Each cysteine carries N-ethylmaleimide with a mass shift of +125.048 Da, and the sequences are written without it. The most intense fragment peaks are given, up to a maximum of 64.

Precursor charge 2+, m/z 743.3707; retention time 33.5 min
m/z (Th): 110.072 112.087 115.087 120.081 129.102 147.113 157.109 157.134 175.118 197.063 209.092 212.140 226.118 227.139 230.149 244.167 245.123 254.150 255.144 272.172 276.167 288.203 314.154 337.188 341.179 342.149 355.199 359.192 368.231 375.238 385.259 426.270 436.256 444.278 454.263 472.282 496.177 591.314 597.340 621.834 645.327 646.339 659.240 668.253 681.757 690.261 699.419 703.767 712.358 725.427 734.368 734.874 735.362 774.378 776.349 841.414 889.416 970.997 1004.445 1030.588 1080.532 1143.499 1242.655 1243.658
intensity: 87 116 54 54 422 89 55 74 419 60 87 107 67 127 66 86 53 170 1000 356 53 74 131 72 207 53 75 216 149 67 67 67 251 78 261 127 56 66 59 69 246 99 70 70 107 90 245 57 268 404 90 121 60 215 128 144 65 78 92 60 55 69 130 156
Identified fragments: {"y1": 175.12, "b6": 712.36, "y7": 645.33, "y8": 774.38, "b7": 841.41, "b2": 227.14, "parent-H2O++ M+1": 734.87, "imm R-NH3": 112.09, "y10": 1004.45, "parent-H2O++": 734.37, "y11-NH3": 1143.50, "y9": 889.42, "b5": 597.34, "y1-H2O": 157.11, "b10": 1080.53, "y2-NH3": 245.12}
Peptide call: (ac)-ALVRDDEPAAGSSR
P(correct): 99%
Alternatives: -
Formula: C60H100N20O24 | Monoisotopic mass: 1484.7219 Da | Precursor error: +3.3 ppm | Source protein: Rab11 family-interacting protein 5 (Rab11fip5, A0A0G2K1W1) | Protein's organism: Rattus norvegicus | Observed mass: 1484.727 Da

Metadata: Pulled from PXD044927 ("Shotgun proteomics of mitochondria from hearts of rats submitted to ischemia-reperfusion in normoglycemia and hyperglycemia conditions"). Species of origin: Rattus norvegicus. Conditions of this sample: material: cardiac mitochondria; treatment: ex vivo ischemia-reperfusion; medium: hyperglycemic Krebs-Henseleit buffer. The protein sample was treated with trypsin for digestion. Spectra from Q Exactive HF.